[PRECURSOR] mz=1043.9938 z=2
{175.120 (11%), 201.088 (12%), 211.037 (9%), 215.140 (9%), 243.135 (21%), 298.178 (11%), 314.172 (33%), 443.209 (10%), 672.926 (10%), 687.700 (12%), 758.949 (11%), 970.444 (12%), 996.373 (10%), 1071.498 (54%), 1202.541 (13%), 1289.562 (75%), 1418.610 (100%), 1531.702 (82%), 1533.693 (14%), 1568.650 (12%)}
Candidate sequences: {"ELAELLESMTSSSEEYLR": 0.99}
Molecular formula: C88H143N21O35S | Calculated monoisotopic mass: 2085.9776 Da | Precursor mass error: -2.2 ppm | Backbone bonds with an ion: 10 of 17 | Protein: Unconventional myosin-IXa-like isoform X1 (LOC113503375, A0A7E5WK61)
Marked peaks:
ion	m/z
y12	1418.610
y13	1531.702
y11	1289.562
y9	1071.498
b3	314.172
b2	243.135
y10	1202.541
int AE	201.088
y8	970.444
y1	175.120
b4	443.209
a2	215.140

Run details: The study's record names Spodoptera frugiperda and Trichoplusia ni. The sample: strain: High Five; material: cells; extract: tryptic peptides, high pH reversed-phase prefractionated; method: MaxQuant Andromeda peak list, HCD FTMS. Cleavage enzyme: trypsin. Peaks come from MaxQuant's processed lists, in which most multiply charged fragments are given as 1+.